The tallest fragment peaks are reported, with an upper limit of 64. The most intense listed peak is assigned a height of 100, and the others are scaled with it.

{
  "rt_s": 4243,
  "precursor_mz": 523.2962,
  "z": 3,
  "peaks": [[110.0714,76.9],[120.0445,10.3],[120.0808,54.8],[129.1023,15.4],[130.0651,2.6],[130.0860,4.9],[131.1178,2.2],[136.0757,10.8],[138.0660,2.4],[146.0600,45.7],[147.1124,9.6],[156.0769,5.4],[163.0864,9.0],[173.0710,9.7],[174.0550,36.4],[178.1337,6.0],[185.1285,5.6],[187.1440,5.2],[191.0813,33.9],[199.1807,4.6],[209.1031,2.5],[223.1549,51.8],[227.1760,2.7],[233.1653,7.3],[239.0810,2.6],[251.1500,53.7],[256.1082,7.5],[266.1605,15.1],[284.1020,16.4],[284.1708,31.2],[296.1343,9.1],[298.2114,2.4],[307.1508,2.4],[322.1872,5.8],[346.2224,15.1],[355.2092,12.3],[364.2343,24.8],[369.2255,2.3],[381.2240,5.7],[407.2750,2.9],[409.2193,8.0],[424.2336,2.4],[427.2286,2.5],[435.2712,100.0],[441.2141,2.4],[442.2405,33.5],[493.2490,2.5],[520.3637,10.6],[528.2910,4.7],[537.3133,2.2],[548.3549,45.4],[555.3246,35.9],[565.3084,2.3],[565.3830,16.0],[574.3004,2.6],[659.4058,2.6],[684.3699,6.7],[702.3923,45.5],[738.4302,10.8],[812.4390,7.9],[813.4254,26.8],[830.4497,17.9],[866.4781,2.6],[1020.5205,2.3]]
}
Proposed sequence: HIIALW(+3.99)QFLSAHK, strong, 90%
Chemical formula: C75H114N20O17
Monoisotopic mass: 1566.8671 Da
Mass error: -0.2 ppm
Share of listed intensity explained: 73%
Bonds covered: 11 of 12
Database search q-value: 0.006
Peak annotations: 147.1124 -> y1, 284.1708 -> y2, 355.2092 -> y3, 442.2405 -> y4, 555.3246 -> y5, 702.3923 -> y6, 830.4497 -> y7, 1020.5205 -> y8, 251.1500 -> b2, 364.2343 -> b3, 435.2712 -> b4, 548.3549 -> b5, 738.4302 -> b6, 129.1023 -> y1-H2O, 130.0860 -> y1-NH3, 266.1605 -> y2-H2O, 424.2336 -> y4-H2O, 537.3133 -> y5-H2O, 812.4390 -> y7-H2O, 813.4254 -> y7-NH3, 346.2224 -> b3-H2O, 223.1549 -> a2, 407.2750 -> a4, 520.3637 -> a5, 185.1285 -> int IA, 199.1807 -> int II-CO, 209.1031 -> int AH, 227.1760 -> int II, 296.1343 -> int SAH, 298.2114 -> int IIA, 409.2193 -> int LSAH, 110.0714 -> immonium H, 120.0808 -> immonium F

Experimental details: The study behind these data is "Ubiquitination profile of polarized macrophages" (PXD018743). Sample organism: Mus musculus. Protease used: trypsin. How were the spectra acquired? On Q Exactive, using HCD.